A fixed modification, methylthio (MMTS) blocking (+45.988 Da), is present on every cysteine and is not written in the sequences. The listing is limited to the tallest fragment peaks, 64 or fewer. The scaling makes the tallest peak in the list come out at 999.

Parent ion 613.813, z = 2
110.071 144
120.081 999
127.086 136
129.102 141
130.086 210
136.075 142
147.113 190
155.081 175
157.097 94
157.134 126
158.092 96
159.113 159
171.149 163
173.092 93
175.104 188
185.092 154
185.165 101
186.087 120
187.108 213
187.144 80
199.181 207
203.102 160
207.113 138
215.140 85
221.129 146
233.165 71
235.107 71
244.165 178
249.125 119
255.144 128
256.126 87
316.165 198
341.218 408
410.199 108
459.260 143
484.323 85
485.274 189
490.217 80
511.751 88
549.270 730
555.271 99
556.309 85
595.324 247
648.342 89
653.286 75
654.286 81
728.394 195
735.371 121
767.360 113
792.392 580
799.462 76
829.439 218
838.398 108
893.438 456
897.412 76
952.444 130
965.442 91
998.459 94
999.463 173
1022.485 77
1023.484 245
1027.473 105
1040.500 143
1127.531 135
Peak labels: 147.113: y1 +K; 549.270: y5; 648.342: y6 +V; 735.371: y7 +S; 792.392: y8 +G; 893.438: y9 +T; 1040.500: y10 +F; 1127.531: y11 +S; 187.108: b2 +VS; 129.102: y1-H2O; 130.086: y1-NH3; 485.274: y5-CH4SO; 728.394: y8-CH4SO; 829.439: y9-CH4SO; 1023.484: y10-NH3; 511.751: y10-H2O^2; 555.271: y11-H2O^2; 316.165: b3-H2O; 159.113: a2; 207.113: int. SF-CO; 221.129: int. FT-CO; 235.107: int. SF; 249.125: int. FT; 120.081: Imm-F
Hits:
#1 VSFTGSVPTGM(ox)K - near certain, 99%
Mods: oxidation on M11; Calculated monoisotopic mass: 1225.6013 Da; Explained intensity: 54%; Cleavages seen: 8 of 11; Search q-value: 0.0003; Source protein: 4-trimethylaminobutyraldehyde dehydrogenase (Aldh9a1, Q9JLJ3); Protein positions: 228-239; Protein's organism: Rattus norvegicus

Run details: Organism of origin: Rattus norvegicus. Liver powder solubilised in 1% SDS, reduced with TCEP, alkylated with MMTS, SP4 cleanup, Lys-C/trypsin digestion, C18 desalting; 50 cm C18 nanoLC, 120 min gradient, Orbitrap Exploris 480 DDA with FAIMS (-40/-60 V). Sample details: strain: BXH6 recombinant inbred; material: liver; genotype: Tuft1 nonsense mutant. enzyme=trypsin. Run on Orbitrap Exploris 480, fragmented with HCD.